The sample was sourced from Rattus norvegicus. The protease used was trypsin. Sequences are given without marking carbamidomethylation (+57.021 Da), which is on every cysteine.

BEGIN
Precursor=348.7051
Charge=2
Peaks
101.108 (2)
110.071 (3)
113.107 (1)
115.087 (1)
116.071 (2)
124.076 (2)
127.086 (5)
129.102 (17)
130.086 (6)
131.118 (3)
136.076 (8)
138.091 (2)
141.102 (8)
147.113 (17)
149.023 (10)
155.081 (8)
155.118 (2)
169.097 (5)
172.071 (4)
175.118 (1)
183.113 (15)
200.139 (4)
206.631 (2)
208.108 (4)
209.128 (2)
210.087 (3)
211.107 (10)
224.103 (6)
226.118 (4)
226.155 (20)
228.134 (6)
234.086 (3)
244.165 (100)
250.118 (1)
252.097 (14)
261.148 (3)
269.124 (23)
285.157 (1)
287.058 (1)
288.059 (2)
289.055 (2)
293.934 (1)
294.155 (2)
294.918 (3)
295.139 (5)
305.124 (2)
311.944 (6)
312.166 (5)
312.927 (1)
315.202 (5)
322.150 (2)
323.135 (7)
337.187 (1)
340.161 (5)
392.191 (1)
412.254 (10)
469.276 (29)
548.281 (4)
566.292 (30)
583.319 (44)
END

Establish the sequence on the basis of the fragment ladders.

In neutral form, the 2+ precursor at m/z 348.7051 has a mass of 695.396 Da.

Series: y; read from: C-terminus; start: water plus a proton (19.018):
y1 147.113: +128.095 = K
y2 244.165: +97.052 = P
y3 315.202: +71.037 = A
y4 412.254: +97.052 = P
y5 469.276: +57.022 = G
y6 583.319: +114.043 = N
MH+ minus the last y ion: 113.08 = L/I

b ions read from the N-terminal end; the starting point is a proton (1.007):
b2 228.134: +227.127 = a gap that could be A + R, or L/I + N, or Q + V
b3 285.157: +57.023 = G

matched_peptide = INGPAPK; calculated_mass = 695.397 Da. Note that the steps do not separate L from I.

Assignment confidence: 99%
Fragment matches: y1 +K = 147.113, y2 +P = 244.165, y3 +A = 315.202, y4 +P = 412.254, y4^2+ = 206.631, y5 +G = 469.276, y6 +N = 583.319, b2 +IN = 228.134, b3 +G = 285.157, y1-H2O = 129.102, y1-NH3 = 130.086, y2-H2O = 226.155, y6-NH3 = 566.292, b2-NH3 = 211.107, a2 = 200.139, internal GP-CO = 127.086, internal PA-CO = 141.102, internal GP = 155.081, internal PA = 169.097, internal NG = 172.071, internal GPA = 226.118, internal NGP = 269.124, internal NGPA = 340.161, immonium K = 101.108